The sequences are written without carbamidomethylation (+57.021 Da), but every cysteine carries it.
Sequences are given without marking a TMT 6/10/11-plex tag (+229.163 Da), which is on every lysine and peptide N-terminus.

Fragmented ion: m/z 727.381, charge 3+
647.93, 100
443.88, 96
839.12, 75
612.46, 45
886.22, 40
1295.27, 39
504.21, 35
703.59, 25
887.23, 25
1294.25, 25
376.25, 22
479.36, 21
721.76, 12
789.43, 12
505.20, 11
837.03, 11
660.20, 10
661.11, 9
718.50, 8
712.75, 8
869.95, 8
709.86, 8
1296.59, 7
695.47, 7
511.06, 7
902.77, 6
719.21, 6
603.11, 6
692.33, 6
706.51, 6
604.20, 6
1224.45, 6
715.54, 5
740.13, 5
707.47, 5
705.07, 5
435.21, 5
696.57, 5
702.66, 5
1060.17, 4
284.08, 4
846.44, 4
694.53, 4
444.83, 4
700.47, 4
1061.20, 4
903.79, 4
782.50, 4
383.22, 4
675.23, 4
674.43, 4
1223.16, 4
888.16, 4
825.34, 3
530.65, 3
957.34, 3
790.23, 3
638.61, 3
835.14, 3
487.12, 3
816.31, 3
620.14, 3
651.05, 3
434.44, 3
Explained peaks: 376.25 y(1); 443.88 y(6)++; 479.36 y(7)++; 504.21 y(2); 505.20 y(2) iso1; 530.65 b(7)++; 612.46 b(8)++; 647.93 b(9)++; 660.20 y(4); 789.43 y(5) or b(12)++; 816.31 b(5); 839.12 b(13)++; 886.22 y(6); 887.23 y(6) iso1; 902.77 b(14)++; 957.34 y(7); 1294.25 b(9)
Rank 1: WVSDVDEYAPEGVQK
Confidence: confident
Other candidates: none in contention
PTMs: only the fixed ones | Molecular formula: C93[13C]8H152N20[15N]2O31 | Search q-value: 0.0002 | Source protein: Ras-related protein Rab-15 (Rab15, Q8K386) | Location: 102-116 | Neutral mass: 2179.121 Da

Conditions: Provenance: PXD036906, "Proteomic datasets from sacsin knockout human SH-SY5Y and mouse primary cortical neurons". Derived from Mus musculus. Protease for the digest: trypsin. These are CID spectra. Fragment m/z values are accurate only to about 0.5.